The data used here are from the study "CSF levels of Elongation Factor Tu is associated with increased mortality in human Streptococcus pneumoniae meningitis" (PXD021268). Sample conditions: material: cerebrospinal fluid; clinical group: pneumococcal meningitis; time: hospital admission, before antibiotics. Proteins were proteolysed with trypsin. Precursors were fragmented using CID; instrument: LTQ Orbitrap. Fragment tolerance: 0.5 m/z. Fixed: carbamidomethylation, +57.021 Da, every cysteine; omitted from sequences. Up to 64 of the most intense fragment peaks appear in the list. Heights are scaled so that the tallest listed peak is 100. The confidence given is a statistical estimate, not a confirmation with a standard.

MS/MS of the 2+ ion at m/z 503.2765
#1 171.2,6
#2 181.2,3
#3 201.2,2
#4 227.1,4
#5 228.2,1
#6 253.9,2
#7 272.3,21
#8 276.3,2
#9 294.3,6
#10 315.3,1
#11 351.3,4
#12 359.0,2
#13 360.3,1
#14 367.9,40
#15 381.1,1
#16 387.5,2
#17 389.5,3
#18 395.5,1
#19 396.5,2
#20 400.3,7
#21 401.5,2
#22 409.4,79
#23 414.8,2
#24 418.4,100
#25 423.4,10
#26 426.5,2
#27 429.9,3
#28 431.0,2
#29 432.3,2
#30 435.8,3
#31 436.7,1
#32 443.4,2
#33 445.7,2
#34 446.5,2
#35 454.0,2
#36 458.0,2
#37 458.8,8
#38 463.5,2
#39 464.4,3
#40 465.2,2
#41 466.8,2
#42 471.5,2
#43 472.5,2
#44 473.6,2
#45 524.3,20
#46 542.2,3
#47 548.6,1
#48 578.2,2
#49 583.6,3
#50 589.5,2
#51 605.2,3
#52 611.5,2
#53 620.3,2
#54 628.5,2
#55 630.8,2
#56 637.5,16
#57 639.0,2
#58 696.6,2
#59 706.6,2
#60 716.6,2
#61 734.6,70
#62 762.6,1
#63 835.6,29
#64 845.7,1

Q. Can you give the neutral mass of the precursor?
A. With 1.00728 as the proton mass, (m/z − 1.00728) × 2 = 1004.538 Da.

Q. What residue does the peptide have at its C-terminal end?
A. Arginine (R)

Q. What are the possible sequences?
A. AVTPLTFTR (prob. 99%)

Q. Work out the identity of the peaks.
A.
y7 2+ 418.4
y7-H2O 2+ 409.4
y6 734.6
y6 2+ 367.9
y7 835.6
b3 272.3
y4 524.3
y5 637.5
y3 423.4
b2 171.2
b4-H2O 351.3
b6 583.6
b5-H2O 464.4

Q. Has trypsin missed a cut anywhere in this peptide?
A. Count: 0.

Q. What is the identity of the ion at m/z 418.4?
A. m/z 418.4 = y7 2+; the last 7 residues (TPLTFTR), charge 2+.

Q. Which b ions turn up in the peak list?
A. b2, b3 and b6.

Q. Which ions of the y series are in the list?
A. y3, y4, y5, y6 and y7.